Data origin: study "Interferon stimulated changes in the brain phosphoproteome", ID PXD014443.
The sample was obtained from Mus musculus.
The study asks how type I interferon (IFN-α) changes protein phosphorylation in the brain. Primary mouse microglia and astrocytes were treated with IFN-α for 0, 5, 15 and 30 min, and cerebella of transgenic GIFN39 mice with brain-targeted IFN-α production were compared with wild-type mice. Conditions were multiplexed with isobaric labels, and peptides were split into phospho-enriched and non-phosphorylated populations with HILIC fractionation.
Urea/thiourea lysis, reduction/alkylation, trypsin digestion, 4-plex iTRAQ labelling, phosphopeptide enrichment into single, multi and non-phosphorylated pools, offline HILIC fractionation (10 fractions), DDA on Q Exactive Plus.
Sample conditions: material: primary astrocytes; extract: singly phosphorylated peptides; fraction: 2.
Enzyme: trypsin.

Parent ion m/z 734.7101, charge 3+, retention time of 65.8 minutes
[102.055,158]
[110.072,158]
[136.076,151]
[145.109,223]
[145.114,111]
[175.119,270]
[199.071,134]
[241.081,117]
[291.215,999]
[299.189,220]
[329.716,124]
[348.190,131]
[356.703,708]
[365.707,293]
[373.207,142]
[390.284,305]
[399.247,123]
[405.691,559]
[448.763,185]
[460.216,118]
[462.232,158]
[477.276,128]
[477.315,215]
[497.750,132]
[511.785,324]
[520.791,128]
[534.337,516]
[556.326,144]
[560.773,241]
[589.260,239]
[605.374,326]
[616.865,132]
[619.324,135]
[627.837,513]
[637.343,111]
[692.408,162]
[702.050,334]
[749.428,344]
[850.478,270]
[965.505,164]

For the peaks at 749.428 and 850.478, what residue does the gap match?
The separation is 101.050, consistent with threonine (T) at residue mass 101.048.

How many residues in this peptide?
19 residues long.

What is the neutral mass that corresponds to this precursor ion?
The calculation (m/z − 1.00728) × 3 returns 2201.108 Da.

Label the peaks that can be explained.
y1 +K(itraq4)	291.22
y2 +V	390.28
y3 +S	477.32
y4 +G	534.34
y5 +A	605.37
y6 +S	692.41
y7 +G	749.43
y8 +T	850.48
y9 +D	965.51
b5++	405.69
b6++ +L	462.23
b7++ +A	497.75
b4-H3PO4++	299.19
b5-H3PO4++	356.70
b7-H3PO4++	448.76
b8-H3PO4++	477.28
b9-H3PO4++	520.79
b9-H2O++	560.77
b11-H3PO4++	627.84
precursor-H3PO4+++	702.05
intact tag	145.11

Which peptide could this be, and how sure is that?
(itraq4)-RRAS(ph)DLAGSVDTGSAGSVK(itraq4)
Probability correct: 99%

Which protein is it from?
Caskin-1 (Caskin1, Q6P9K8), residues 986 to 1004.

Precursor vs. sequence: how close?
Taking 734.7088 as the calculated m/z, the error equals +1.8 ppm.

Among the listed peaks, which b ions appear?
b5, b6 and b7.

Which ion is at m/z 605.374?
The m/z 605.374 peak is y5, meaning the last 5 residues (AGSVK), charge 1+.